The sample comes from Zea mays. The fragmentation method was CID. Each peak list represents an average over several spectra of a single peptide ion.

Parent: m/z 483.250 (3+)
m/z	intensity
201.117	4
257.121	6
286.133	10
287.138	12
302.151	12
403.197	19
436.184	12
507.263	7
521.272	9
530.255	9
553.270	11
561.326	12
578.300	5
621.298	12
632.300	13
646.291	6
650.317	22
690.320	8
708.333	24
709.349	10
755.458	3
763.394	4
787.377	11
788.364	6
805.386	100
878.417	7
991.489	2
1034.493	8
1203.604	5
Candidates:
1. IMGLDLPSGGHLTH: high
PTMs: none; Elemental formula: C63H102N18O19S; Calculated mass: 1446.7289 Da; Share of listed intensity explained: 66%
Fragment matches: 257.121 (y2); 507.263 (y4); 621.298 (y6); 708.333 (y7); 805.386 (y8); 403.197 (y8++); 1203.604 (y12); 302.151 (b3); 530.255 (b5); 690.320 (y7-H2O); 787.377 (y8-H2O); 286.133 (internal-GLD); 436.184 (internal-PSGGH); 709.349 (y7 13C)